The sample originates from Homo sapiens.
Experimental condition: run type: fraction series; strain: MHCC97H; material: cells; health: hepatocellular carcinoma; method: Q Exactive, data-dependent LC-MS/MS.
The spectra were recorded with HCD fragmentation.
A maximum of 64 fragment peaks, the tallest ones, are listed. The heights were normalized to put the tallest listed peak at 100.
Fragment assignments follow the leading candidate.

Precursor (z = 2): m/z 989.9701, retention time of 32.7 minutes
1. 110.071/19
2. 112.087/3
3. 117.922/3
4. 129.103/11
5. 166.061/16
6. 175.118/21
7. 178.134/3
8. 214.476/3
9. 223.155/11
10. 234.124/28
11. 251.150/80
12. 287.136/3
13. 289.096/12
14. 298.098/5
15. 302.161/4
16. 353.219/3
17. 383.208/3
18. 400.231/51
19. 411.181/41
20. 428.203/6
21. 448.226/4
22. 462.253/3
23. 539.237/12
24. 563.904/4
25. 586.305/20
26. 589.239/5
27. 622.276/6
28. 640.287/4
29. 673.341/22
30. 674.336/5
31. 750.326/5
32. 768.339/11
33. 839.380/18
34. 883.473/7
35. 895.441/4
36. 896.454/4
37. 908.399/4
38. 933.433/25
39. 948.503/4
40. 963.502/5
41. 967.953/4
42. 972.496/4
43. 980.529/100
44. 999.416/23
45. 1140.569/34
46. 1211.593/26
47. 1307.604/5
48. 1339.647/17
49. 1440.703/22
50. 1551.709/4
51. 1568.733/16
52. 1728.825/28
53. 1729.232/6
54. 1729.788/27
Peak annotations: 175.118 is y1 | 400.231 is y3 | 586.305 is y4 | 673.341 is y5 | 883.473 is y7 | 980.529 is y8 | 1140.569 is y9 | 1211.593 is y10 | 1339.647 is y11 | 1440.703 is y12 | 1568.733 is y13 | 1728.825 is y14 | 933.433 is y15^2 | 251.150 is b2 | 411.181 is b3 | 539.237 is b4 | 640.287 is b5 | 768.339 is b6 | 839.380 is b7 | 999.416 is b8 | 383.208 is y3-NH3 | 963.502 is y8-NH3 | 1551.709 is y13-NH3 | 622.276 is b5-H2O | 750.326 is b6-H2O | 223.155 is a2 | 289.096 is internal-C(cam)Q | 298.098 is internal-HC(cam) | 110.071 is immonium H | 112.087 is immonium R-NH3
Sequence: LHC(cam)QTQAC(cam)PPLSWPQR 99%
Elemental formula: C85H131N27O24S2
Calculated mass: 1977.9302 Da
Protein: Interleukin-1 receptor-associated kinase 1 (IRAK1, P51617)
Location: 300-315
Protein's organism: Homo sapiens
Precursor neutral mass: 1977.926 Da